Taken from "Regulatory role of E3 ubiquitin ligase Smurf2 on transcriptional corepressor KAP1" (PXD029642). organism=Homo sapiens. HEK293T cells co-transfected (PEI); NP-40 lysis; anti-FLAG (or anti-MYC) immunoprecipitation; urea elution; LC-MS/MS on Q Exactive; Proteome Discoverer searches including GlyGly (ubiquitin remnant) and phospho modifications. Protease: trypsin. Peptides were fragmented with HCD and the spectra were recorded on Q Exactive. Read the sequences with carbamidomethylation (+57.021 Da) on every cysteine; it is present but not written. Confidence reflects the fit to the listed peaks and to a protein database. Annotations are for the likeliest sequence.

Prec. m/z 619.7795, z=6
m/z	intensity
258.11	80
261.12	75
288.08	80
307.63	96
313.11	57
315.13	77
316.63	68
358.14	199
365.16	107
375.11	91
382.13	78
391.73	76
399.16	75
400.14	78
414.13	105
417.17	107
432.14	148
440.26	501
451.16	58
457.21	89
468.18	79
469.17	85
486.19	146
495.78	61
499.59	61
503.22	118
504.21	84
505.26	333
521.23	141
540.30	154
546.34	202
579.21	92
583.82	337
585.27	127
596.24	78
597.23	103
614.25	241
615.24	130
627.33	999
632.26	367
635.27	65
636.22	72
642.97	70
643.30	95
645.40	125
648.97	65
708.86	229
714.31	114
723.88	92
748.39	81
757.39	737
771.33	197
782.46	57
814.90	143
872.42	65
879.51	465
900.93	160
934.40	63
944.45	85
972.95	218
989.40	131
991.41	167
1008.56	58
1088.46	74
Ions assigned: 258.11 int QE, 261.12 int PY, 288.08 int GDD, 313.11 b4-NH3, 315.13 int QEG, 358.14 int PME, 375.11 int SGDD, 391.73 y7^2, 399.16 b5-H2O, 400.14 b5-NH3, 417.17 b5, 440.26 y8^2, 457.21 int PMEV, 486.19 b6-H2O, 495.78 y9-H2O^2, 504.21 b6, 505.26 y14^3, 540.30 y10^2, 546.34 y5, 583.82 y11^2, 585.27 int PMEVQ, 614.25 b7-H2O, 627.33 y12^2, 632.26 b7, 635.27 int PYSSAE, 645.40 y6, 648.97 y19^3, 708.86 y13^2, 714.31 int PMEVQE, 748.39 y14-H2O^2, 757.39 y14^2, 782.46 y7, 814.90 y15^2, 872.42 y16^2, 879.51 y8, 900.93 y17^2, 944.45 y18^2, 972.95 y19^2, 989.40 b10, 1008.56 y9, 1088.46 b11
Match: QGSGSSQPMEVQEGYGFGSGDDPYSSAEPHVSGVKR [99%]
Molecular formula: C156H233N45O59S
Intensity explained: 77%
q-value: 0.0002
Taxon: Homo sapiens
Residues whose order the peaks leave open: Q1-S5, P8-E10, Q12-F17, S32-R36